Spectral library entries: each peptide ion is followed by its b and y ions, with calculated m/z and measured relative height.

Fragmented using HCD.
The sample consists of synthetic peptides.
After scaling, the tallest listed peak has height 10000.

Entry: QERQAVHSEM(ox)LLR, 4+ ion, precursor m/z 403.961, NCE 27
175.119 [4607] [y1]
274.665 [268] [y4^2]
288.203 [10000] [y2]
301.157 [331] [y7^3]
307.156 [526] [b5^2]
355.841 [305] [b9^3]
401.287 [6807] [y3]
414.210 [1241] [b3]
425.220 [432] [b7^2]
451.232 [1755] [y7^2]
452.579 [793] [y11^3]
495.593 [1844] [y12^3]
500.766 [353] [y8^2]
533.257 [3245] [b9^2]
536.284 [266] [y9^2]
542.268 [281] [b4]
548.323 [1757] [y4]
606.775 [703] [b10^2]
712.374 [459] [b6]
764.397 [1331] [y6]

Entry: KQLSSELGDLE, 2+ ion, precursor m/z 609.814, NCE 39
148.060 [10000] [y1]
257.161 [1197] [b2]
261.145 [4695] [y2]
337.179 [125] [b6^2]
370.245 [3042] [b3]
376.171 [102] [y3]
422.232 [453] [b8^2]
433.193 [136] [y4]
457.277 [1313] [b4]
544.309 [890] [b5]
546.277 [109] [y5]
673.352 [5557] [b6]
786.436 [1235] [b7]
843.457 [688] [b8]
958.484 [6055] [b9]
1071.568 [153] [b10]

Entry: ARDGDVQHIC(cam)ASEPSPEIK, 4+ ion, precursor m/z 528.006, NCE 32
147.113 [1593] [y1]
228.146 [109] [b2]
243.650 [876] [y4^2]
258.114 [105] [b5^2]
260.197 [6743] [y2]
335.692 [6128] [y6^2]
343.172 [110] [b3]
371.678 [181] [b7^2]
389.239 [509] [y3]
437.535 [308] [b12^3]
440.207 [7144] [b8^2]
486.292 [8721] [y4]
496.749 [5908] [b9^2]
515.221 [2556] [b5]
532.268 [532] [y14^3]
573.324 [2827] [y5]
576.764 [8164] [b10^2]
612.283 [5425] [b11^2]
614.289 [751] [b6]
655.799 [3066] [b12^2]
670.377 [10000] [y6]
720.320 [3445] [b13^2]
742.348 [3774] [b7]
799.420 [317] [y7]
879.407 [2042] [b8]
992.491 [1283] [b9]

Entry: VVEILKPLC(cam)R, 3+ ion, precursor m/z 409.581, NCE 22
175.119 [67] [y1]
199.144 [1615] [b2]
273.147 [325] [y4^2]
328.187 [244] [b3]
335.150 [41] [y2]
337.194 [332] [y5^2]
341.729 [27] [b6^2]
393.736 [511] [y6^2]
441.271 [89] [b4]
448.234 [42] [y3]
450.278 [1095] [y7^2]
514.800 [10000] [y8^2]
545.286 [2067] [y4]
554.355 [67] [b5]
564.334 [3301] [y9^2]
673.381 [458] [y5]
786.465 [333] [y6]
899.549 [35] [y7]